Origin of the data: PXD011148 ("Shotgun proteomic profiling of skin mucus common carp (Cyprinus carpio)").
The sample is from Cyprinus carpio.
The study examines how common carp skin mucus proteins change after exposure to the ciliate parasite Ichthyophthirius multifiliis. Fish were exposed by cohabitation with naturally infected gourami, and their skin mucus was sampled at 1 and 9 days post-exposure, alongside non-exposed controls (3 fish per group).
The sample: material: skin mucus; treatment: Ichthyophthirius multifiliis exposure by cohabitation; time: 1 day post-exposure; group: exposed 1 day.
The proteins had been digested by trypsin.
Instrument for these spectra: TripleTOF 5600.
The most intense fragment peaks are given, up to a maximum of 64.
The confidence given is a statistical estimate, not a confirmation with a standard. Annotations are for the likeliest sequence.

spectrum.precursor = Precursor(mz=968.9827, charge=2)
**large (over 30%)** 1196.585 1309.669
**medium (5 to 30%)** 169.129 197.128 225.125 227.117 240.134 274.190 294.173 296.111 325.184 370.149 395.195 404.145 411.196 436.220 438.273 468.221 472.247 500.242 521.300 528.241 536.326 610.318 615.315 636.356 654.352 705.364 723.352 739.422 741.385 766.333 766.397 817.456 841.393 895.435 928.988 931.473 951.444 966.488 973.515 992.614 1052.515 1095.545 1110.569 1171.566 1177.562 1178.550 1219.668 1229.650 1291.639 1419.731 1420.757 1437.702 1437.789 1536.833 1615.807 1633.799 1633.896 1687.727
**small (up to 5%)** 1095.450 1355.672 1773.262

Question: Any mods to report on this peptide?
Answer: No.

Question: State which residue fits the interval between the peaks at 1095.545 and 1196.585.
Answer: For a gap of 101.040, the match is threonine (T), with residue mass 101.048.

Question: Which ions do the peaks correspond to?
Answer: 274.190 y2+ | 536.326 y4+ | 766.397 y6+ | 895.435 y7+ | 966.488 y8+ | 1095.545 y9+ | 1196.585 y10+ | 1309.669 y11+ | 1437.702 y12+ | 500.242 b5+ | 741.385 b7+ | 1171.566 b11+ | 1178.550 y10-H2O+ | 1291.639 y11-H2O+ | 1419.731 y12-H2O+ | 1615.807 y14-H2O+ | 472.247 a5+ | 197.128 internal-PV | 438.273 internal-PVQL

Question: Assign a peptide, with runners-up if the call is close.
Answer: SSEPVQLTEAETEYVVR - secure, 99%